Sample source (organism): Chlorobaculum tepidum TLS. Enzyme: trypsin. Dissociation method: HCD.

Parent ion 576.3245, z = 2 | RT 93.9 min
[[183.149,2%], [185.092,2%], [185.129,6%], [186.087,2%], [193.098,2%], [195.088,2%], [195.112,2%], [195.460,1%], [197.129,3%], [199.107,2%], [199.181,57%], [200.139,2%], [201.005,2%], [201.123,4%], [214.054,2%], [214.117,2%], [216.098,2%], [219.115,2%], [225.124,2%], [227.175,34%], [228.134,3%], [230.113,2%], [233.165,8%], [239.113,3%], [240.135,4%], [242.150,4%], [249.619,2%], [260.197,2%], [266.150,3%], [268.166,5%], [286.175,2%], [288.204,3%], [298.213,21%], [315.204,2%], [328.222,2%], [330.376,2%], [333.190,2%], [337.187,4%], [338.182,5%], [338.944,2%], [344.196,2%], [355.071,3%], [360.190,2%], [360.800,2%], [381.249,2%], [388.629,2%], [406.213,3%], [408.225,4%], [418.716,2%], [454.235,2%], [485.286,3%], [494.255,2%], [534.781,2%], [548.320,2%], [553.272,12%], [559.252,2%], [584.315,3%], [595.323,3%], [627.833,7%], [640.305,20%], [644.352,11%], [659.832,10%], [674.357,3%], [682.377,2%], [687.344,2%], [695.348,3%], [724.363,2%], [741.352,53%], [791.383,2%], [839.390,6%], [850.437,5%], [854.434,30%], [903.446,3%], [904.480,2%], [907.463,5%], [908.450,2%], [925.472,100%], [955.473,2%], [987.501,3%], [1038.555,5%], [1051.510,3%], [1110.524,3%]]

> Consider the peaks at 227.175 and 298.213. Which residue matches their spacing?
Peak-to-peak difference 71.038; matches alanine (A), residue mass 71.037.

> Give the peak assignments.
- internal IA, 185.129
- a2, 199.181
- b2, 227.175
- internal ALT-H2O, 268.166
- internal ALT, 286.175
- b3, 298.213
- y3, 333.190
- y8-H2O^2, 418.716
- y9-H2O^2, 454.235
- y5, 553.272
- y6, 640.305
- y7, 741.352
- y8, 854.434
- y9-H2O, 907.463
- y9-NH3, 908.450
- y9, 925.472
- y10, 1038.555

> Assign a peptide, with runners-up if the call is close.
LIALTSGYSAR [almost certain]

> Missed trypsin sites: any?
Count: 0.

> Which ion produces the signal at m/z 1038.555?
It is y10 at m/z 1038.555: the last 10 residues (IALTSGYSAR), charge 1+.

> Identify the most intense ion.
The ion at m/z 925.472 is y9, corresponding to the last 9 residues (ALTSGYSAR), charge 1+.

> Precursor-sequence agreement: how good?
Computed m/z 576.3246, giving -0.2 ppm error.